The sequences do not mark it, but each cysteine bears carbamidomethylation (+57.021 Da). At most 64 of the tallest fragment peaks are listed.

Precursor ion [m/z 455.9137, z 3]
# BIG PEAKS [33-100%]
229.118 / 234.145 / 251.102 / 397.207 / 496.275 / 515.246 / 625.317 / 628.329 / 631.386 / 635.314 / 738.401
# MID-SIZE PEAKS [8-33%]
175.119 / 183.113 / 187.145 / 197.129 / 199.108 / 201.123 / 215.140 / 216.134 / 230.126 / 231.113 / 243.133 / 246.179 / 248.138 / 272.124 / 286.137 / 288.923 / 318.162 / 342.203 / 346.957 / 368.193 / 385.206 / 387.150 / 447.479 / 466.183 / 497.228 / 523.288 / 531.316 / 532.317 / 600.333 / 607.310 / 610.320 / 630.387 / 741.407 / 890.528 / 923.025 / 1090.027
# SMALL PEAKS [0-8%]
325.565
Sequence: KAGEEILEVYSK (very strong)
Modified residues: none
Monoisotopic mass: 1364.7187 Da
Precursor mass error: +0.4 ppm
Matched intensity: 69%
Bond coverage: 6 of 11
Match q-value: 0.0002
Source protein: 3'(2'),5'-bisphosphate nucleotidase CysQ (cysQ, O66669)
Taxon: Aquifex aeolicus
Assignments: 234.145 y_2, 397.207 y_3, 199.108 y_3^2, 496.275 y_4, 625.317 y_5, 738.401 y_6, 515.246 b_5, 628.329 b_6, 741.407 b_7, 216.134 y_2-H2O, 607.310 y_5-H2O, 183.113 b_2-NH3, 368.193 b_4-H2O, 600.333 a_6, 201.123 int(EV-CO), 215.140 int(EI-CO), 229.118 int(EV), 243.133 int(EI), 251.102 int(YS), 342.203 int(LEV), 387.150 int(AGEE)

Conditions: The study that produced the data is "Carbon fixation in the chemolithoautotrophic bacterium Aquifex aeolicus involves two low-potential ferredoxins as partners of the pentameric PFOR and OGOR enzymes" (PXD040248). Sample organism: Aquifex aeolicus. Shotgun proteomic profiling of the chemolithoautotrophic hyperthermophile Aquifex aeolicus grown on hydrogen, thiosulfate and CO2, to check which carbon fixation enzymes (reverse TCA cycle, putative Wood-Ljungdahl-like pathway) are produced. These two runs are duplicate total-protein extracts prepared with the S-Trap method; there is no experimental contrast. Sample conditions: strain: VF5; material: cells; medium: SME mineral medium with H2/CO2 and thiosulfate; time: late exponential phase; extract: soluble fraction. Digested with trypsin. The mass spectrometer used was Q Exactive, with HCD as the fragmentation method.